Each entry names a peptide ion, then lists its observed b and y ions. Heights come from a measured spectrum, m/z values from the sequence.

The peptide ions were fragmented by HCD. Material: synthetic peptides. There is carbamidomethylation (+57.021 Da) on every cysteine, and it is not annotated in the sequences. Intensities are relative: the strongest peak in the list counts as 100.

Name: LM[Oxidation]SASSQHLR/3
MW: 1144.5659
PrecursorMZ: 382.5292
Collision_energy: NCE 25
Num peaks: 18
175.119 10 y1
213.135 5 y3++
261.127 10 b2
277.164 2 y4++
288.203 14 y2
320.680 6 y5++
348.159 2 b3
364.196 37 y6++
399.714 18 y7++
419.196 1 b4
425.262 25 y3
443.230 100 y8++
516.748 45 y9++
553.320 11 y4
640.353 16 y5
727.385 37 y6
798.422 9 y7
885.454 4 y8

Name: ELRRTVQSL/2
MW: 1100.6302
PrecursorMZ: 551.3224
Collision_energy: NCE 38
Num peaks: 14
132.102 69 y1
219.134 71 y2
243.134 11 b2
278.172 10 b4++
328.696 20 b5++
378.230 13 b6++
399.235 7 b3
430.259 75 y7++
442.259 26 b7++
485.775 80 b8++
486.801 100 y8++
656.384 8 b5
703.410 16 y6
755.452 18 b6

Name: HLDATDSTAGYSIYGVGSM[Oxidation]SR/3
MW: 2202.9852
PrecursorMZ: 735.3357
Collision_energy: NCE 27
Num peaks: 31
175.119 5 y1
251.150 3 b2
262.151 8 y2
409.186 4 y3
421.188 3 b8++
436.700 16 y8++
456.707 6 b9++
485.217 23 b10++
496.218 21 y4
538.262 3 b5
553.240 75 y5
566.749 15 b11++
610.265 20 b12++
618.290 3 y11++
652.308 22 y6
653.289 16 b6
709.330 99 y7
740.321 8 b7
776.849 6 b15++
841.369 11 b8
872.393 100 y8
912.406 26 b9
969.427 54 b10
985.477 16 y9
1072.509 22 y10
1132.491 20 b11
1219.523 23 b12
1235.573 3 y11
1292.594 5 y12
1332.607 17 b13
1552.691 3 b15

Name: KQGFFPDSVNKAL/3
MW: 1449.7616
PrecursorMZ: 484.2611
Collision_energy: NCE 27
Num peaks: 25
132.102 29 y1
203.139 11 y2
257.161 8 b2
272.676 7 y5++
304.663 2 b5++
314.182 22 b3
316.192 7 y6++
331.234 16 y3
353.190 15 b6++
410.703 3 b7++
422.232 100 y8++
445.277 57 y4
454.219 3 b8++
461.251 50 b4
495.766 4 y9++
544.345 13 y5
608.319 99 b5
631.377 30 y6
660.341 8 b12++
746.404 22 y7
820.399 12 b7
843.457 13 y8
907.431 8 b8
1006.499 2 b9
1120.542 2 b10

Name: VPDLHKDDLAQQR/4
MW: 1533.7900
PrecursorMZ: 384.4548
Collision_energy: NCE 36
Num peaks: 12
175.119 70 y1
303.178 64 y2
312.155 3 b3
431.236 100 y3
454.233 11 b12+++
487.257 9 y8++
502.273 60 y4
555.786 16 y9++
615.357 36 y5
730.384 24 y6
845.411 40 y7
973.506 28 y8

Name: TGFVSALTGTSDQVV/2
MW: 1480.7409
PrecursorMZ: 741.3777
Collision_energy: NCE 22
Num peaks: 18
118.086 16 y1
217.155 53 y2
306.145 38 b3
345.213 9 y3
405.213 49 b4
492.245 19 b5
547.272 14 y5
563.282 31 b6
676.366 71 b7
705.341 35 y7
777.414 32 b8
806.389 62 y8
919.473 28 y9
935.483 26 b10
1022.515 14 b11
1077.542 14 y11
1137.542 19 b12
1265.601 100 b13

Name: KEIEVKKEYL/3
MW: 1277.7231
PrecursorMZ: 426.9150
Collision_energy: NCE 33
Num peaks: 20
132.102 100 y1
258.145 22 b2
295.165 24 y2
340.703 5 y5++
371.229 19 b3
390.237 32 y6++
424.208 2 y3
428.269 3 b7++
454.758 8 y7++
492.790 8 b8++
500.271 19 b4
511.300 15 y8++
552.303 44 y4
574.322 7 b9++
575.821 14 y9++
599.340 8 b5
680.398 42 y5
727.435 14 b6
779.466 10 y6
908.509 14 y7

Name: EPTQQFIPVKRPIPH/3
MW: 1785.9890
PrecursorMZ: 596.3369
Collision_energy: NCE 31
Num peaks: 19
156.077 13 y1
253.130 18 y2
374.235 2 y6++
423.769 2 y7++
463.266 2 y4
472.295 100 y8++
528.837 24 y9++
584.267 1 b5
602.372 27 y10++
619.367 3 y5
666.401 30 y11++
730.430 8 y12++
731.336 3 b6
747.462 6 y6
780.954 13 y13++
816.467 2 b14++
846.531 2 y7
943.584 34 y8
1056.668 2 y9